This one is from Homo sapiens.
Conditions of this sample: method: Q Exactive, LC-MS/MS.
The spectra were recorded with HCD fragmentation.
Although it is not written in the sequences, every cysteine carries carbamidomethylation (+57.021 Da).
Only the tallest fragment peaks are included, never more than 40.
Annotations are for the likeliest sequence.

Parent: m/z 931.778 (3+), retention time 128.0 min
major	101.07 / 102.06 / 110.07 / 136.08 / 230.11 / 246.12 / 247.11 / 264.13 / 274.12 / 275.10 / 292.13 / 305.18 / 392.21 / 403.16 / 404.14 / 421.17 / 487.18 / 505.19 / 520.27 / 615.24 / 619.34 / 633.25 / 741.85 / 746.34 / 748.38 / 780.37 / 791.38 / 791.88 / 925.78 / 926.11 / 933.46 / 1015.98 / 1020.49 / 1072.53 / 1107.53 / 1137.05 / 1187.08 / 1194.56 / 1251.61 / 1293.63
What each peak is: y3+ +SAK (305.18), y4+ +S (392.21), y5+ +Q (520.27), y6+ +V (619.34), y7+ +E (748.38), y9+ +GQ (933.46), y10+ +S (1020.49), y11+ +S (1107.53), y12+ +S (1194.56), y13+ +V (1293.63), y15++ +HE (780.37), y19++ (1015.98), y20++ +I (1072.53), y22++ +TQ (1187.08), y23++ +E (1251.61), b2+ +QY (292.13), b3+ +E (421.17), b2-H2O+ (274.12), b2-NH3+ (275.10), b3-H2O+ (403.16), b3-NH3+ (404.14), b4-NH3+ (505.19), b5-NH3+ (633.25), b6-NH3+ (746.34), b12-H2O++ (741.85), b13-H2O++ (791.38), a1+ (101.07), a2+ (264.13), parent-H2O+++ (925.78), parent-NH3+++ (926.11), internal-TQ (230.11), Imm-E (102.06), Imm-H (110.07), Imm-Y (136.08), b13-H2O++ iso1 (791.88)
Sequence: QYETQITQIEHEVSSSGQEVQSSAK
How sure: 99%
Formula: C116H185N33O47; Taxon: Homo sapiens; Precursor neutral mass: 2792.312 Da; Order not fixed by the main ion series: Q1-Y2, T4-Q5, T7-E10, H11-E12, G17-Q18, S23-K25